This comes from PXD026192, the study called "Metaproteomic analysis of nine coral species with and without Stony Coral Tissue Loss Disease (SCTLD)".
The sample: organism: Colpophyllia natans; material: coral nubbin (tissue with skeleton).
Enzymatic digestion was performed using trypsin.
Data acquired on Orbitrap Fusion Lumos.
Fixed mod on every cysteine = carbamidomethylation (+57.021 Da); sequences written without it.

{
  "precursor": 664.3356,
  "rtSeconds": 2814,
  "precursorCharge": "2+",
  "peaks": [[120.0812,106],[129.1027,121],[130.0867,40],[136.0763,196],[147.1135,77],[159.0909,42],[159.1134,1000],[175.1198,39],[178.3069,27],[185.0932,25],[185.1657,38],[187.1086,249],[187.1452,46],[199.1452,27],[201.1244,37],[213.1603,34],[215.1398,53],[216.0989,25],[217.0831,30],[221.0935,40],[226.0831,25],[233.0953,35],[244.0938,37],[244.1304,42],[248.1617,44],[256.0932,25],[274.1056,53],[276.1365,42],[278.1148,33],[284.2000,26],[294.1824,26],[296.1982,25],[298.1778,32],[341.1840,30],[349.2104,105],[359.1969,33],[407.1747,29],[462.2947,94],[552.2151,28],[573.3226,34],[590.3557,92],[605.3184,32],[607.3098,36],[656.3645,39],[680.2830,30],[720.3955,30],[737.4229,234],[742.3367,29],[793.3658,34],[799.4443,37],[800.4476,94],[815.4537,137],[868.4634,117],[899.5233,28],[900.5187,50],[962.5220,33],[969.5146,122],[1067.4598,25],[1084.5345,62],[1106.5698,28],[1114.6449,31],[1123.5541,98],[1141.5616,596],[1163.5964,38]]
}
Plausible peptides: {"SVGDTMFQLTTK": "99%"}
Mods: none
Formula: C57H94N14O20S
Monoisotopic mass: 1326.6490 Da
Precursor mass error: +5.8 ppm
Backbone bonds with an ion: 10 of 11
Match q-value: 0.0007
Identified fragments:
147.1135 → y1
248.1617 → y2
349.2104 → y3
462.2947 → y4
590.3557 → y5
737.4229 → y6
868.4634 → y7
969.5146 → y8
1084.5345 → y9
1141.5616 → y10
187.1086 → b2
244.1304 → b3
129.1027 → y1-H2O
130.0867 → y1-NH3
573.3226 → y5-NH3
720.3955 → y6-NH3
1123.5541 → y10-H2O
159.1134 → a2
187.1452 → internal LT-CO
215.1398 → internal LT
217.0831 → internal DT
233.0953 → internal TM
256.0932 → internal GDT-H2O
274.1056 → internal GDT
276.1365 → internal FQ
407.1747 → internal MFQ
120.0812 → imm. F